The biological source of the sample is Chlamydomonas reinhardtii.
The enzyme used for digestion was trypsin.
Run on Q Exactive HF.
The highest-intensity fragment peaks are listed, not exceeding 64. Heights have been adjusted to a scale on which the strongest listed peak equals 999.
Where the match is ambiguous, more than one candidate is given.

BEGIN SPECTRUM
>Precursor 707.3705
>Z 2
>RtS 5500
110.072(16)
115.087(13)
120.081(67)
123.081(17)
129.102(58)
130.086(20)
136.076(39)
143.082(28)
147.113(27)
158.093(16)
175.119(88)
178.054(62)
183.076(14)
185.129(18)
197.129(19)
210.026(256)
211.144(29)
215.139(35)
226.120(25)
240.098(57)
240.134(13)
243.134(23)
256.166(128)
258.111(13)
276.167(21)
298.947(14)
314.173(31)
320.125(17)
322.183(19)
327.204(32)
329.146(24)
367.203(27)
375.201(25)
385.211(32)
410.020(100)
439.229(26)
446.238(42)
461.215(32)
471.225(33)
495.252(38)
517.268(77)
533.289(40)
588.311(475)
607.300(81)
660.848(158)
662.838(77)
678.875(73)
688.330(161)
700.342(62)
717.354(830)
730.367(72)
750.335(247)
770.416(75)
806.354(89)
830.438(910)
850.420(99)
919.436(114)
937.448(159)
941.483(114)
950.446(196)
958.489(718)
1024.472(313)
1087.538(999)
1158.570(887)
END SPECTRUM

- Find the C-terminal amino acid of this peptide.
  Arginine (R)

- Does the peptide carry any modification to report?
  No modification to report.

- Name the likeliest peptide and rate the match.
  AALAEQLEAAAAER
Probability: 0.99
Next best: none in contention

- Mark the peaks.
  {"a2": 115.087, "b2": 143.082, "y1-NH3": 158.093, "y1": 175.119, "int(AL)": 185.129, "int(LE-CO)": 215.139, "int(EQ-H2O)": 240.098, "int(LE)": 243.134, "b3": 256.166, "int(EQ)": 258.111, "int(LAE)": 314.173, "b4": 327.204, "int(AEQ)": 329.146, "y3": 375.201, "int(ALAE)": 385.211, "y4": 446.238, "y5": 517.268, "y6": 588.311, "y7": 717.354, "y8": 830.438, "y9": 958.489, "y10": 1087.538, "y11": 1158.570}

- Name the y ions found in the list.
  y1, y3, y4, y5, y6, y7, y8, y9, y10 and y11.

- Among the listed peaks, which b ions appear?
  b2, b3 and b4.

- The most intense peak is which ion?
  m/z 1087.538 represents y10, namely the last 10 residues (EQLEAAAAER), charge 1+.